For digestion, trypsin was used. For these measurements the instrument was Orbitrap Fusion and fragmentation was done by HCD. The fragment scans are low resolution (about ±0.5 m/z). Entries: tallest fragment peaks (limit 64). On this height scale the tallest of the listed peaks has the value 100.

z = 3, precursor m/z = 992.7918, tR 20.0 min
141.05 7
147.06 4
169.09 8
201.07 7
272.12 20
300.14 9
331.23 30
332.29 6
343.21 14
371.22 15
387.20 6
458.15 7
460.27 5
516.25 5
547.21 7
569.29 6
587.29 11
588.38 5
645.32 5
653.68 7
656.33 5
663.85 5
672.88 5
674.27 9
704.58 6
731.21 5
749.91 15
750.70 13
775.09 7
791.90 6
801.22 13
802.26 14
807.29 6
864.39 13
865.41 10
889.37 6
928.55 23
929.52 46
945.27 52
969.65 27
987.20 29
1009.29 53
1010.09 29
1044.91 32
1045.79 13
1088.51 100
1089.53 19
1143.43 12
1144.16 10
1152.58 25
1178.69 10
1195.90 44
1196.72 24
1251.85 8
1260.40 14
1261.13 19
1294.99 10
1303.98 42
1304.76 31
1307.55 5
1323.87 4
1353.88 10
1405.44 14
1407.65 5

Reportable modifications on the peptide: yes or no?
No modifications to list.

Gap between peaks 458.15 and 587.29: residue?
Spacing 129.14 -> glutamate (E), residue mass 129.04.

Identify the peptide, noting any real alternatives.
APCVSESQSAGAGPANAATQGKEGPYSEPSK (0.99)

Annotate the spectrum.
1088.51 [b(12)], 1009.29 [y(21)^2+], 945.27 [y(19)^2+], 1195.90 [y(25)^2+], 1303.98 [y(27)^2+], 1044.91 [y(22)^2+], 331.23 [y(3)], 987.20 [precursor-H2O^3+], 928.55 [b(21)^2+], 272.12 [b(3)], 1089.53 [b(12) isotope], 749.91 [b(17)^2+], 371.22 [b(4)], 343.21 [a(4)], 802.26 [b(8)], 1260.40 [y(26)^2+], 864.39 [y(8)], 587.29 [b(6)], 1178.69 [y(11)], 674.27 [b(7)], 169.09 [b(2)], 458.15 [b(5)], 547.21 [y(5)], 141.05 [a(2)], 807.29 [y(7)], 569.29 [b(6)-H2O], 889.37 [b(9)], 704.58 [y(13)^2+], 1407.65 [y(13)], 460.27 [y(4)], 656.33 [b(7)-H2O], 588.38 [b(6) isotope], 147.06 [y(1)], 1323.87 [b(28)^2+]

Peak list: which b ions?
b2, b3, b4, b5, b6, b7, b8, b9, b12, b17, b21 and b28.

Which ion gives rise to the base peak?
m/z 1088.51 is due to b(12), that is, the first 12 residues (APCVSESQSAGA), charge 1+.

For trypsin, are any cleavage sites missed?
1, on the C-terminal side of K22.